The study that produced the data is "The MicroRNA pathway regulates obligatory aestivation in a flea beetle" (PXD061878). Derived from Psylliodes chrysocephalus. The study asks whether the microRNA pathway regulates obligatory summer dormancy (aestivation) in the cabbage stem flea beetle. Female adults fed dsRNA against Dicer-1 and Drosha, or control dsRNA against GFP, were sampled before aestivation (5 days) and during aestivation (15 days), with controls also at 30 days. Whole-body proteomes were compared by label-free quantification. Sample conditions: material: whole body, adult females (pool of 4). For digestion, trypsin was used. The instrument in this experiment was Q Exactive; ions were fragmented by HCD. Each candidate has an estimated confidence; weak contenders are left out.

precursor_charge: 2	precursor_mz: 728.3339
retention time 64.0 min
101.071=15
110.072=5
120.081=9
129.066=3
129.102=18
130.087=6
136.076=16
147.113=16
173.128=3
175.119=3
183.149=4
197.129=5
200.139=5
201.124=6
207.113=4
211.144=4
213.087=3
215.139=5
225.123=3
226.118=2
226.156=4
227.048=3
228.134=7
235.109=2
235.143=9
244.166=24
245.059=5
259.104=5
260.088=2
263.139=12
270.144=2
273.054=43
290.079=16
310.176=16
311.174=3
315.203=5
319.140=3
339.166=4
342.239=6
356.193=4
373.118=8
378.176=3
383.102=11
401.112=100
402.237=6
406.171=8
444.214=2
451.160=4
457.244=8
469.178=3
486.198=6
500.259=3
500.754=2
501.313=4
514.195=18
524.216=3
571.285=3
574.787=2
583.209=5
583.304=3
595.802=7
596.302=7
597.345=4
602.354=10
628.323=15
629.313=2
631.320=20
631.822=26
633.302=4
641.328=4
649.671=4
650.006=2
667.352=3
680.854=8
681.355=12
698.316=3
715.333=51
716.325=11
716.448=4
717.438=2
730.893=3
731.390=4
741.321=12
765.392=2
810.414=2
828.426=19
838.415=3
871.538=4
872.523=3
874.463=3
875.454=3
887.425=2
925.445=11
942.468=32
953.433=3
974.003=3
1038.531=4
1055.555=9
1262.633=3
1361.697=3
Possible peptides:
* C[+39.9949]EQLNISGNFYK | 75%
Peaks accounted for:
* 101.071 = imm. Q
* 120.081 = imm. F
* 129.102 = y1-H2O
* 130.087 = y1-NH3
* 136.076 = imm. Y
* 147.113 = y1
* 173.128 = internal IS-CO
* 200.139 = internal LN-CO
* 201.124 = internal IS
* 228.134 = internal LN
* 245.059 = a2
* 259.104 = internal SGN
* 273.054 = b2
* 310.176 = y2
* 319.140 = internal GNF
* 356.193 = internal QLN
* 373.118 = a3
* 383.102 = b3-H2O
* 401.112 = b3
* 406.171 = internal SGNF
* 457.244 = y3
* 486.198 = a4
* 514.195 = b4
* 571.285 = y4
* 583.304 = y10-H2O 2+
* 698.316 = y6-NH3
* 741.321 = b6
* 810.414 = y7-H2O
* 828.426 = y7
* 925.445 = y8-NH3
* 942.468 = y8
* 1038.531 = y9-NH3
* 1055.555 = y9